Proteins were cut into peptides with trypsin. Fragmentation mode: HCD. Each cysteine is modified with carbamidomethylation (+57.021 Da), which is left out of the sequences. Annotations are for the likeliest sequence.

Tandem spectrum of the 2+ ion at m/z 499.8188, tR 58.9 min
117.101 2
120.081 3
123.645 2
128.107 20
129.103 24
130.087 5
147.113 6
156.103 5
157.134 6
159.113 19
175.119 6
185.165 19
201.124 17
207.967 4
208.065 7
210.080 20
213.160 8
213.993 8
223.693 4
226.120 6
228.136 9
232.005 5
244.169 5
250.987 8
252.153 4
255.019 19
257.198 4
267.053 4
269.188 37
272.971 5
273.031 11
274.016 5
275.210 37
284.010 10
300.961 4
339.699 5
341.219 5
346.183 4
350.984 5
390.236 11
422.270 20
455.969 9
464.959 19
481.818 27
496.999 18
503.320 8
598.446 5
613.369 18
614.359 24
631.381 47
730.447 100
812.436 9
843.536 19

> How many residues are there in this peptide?
Length: 8 residues.

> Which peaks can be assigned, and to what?
a1 = 128.11; y1-H2O = 129.10; y1-NH3 = 130.09; y1 = 147.11; b1 = 156.10; internal-IV-CO = 185.17; internal-IV = 213.16; internal-VQ = 228.14; y2-H2O = 257.20; b2 = 269.19; y2 = 275.21; internal-IVQ = 341.22; y3 = 390.24; y7++ = 422.27; y4 = 503.32; y5-H2O = 613.37; y5-NH3 = 614.36; y5 = 631.38; y6 = 730.45; y7 = 843.54

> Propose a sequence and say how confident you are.
[+42.0106]-LIVQLDKK, probability 99%